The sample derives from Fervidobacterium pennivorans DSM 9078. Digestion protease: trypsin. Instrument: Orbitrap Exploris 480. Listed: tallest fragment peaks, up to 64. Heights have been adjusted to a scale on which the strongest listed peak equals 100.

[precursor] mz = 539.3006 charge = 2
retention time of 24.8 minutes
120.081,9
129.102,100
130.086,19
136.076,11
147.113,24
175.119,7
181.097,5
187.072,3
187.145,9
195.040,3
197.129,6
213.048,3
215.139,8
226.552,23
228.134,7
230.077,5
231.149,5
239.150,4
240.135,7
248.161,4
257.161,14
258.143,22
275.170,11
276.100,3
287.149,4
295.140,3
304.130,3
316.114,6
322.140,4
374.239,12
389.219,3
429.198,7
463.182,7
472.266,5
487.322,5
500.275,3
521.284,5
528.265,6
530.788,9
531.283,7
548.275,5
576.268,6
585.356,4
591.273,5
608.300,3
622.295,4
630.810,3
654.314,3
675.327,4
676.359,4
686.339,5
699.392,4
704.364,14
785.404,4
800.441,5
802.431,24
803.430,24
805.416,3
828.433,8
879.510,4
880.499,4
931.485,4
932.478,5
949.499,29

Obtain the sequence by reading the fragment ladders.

With a charge of 2+, the precursor at m/z 539.3006 amounts to 1076.587 Da as a neutral molecule.

Beginning at water plus a proton (19.018), read the y ions from the C-terminus:
y1 147.113: +128.095 = K
y2 275.170: +128.057 = Q
y3 374.239: +99.069 = V
y4 487.322: +113.083 = L/I
y? 802.431: +315.109 = a gap, perhaps E + W
y? 949.499: +147.068 = F
Last y ion to whole peptide (MH+): 128.09 = K

b ladder from the N-terminus, baseline proton = 1.007:
b? 591.273: +590.266 = a stretch that the mass alone does not identify
b? 704.364: +113.091 = L/I
b? 803.430: +99.066 = V
b? 931.485: +128.055 = Q
Delta (MH+ - H2O - last b): 128.10 = K

These steps get as far as KF[315.109 Da]LVQK, leaving the gaps open. L = Leu or Ile.

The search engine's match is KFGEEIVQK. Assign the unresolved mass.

315.109 = GEE (calculated 315.107)
Whole peptide: calculated 1076.587 Da, measured 1076.587.

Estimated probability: 0.99
Peak identities:
120.081: immonium F
129.102: y(1)-18
130.086: y(1)-17
147.113: y(1)
257.161: y(2)-18
258.143: y(2)-17
275.170: y(2)
316.114: internal GEE
374.239: y(3)
429.198: internal GEEI
463.182: internal FGEE
487.322: y(4)
530.788: precursor-17^2
591.273: b(5)
704.364: b(6)
802.431: y(7)
803.430: b(7)
931.485: b(8)
932.478: y(8)-17
949.499: y(8)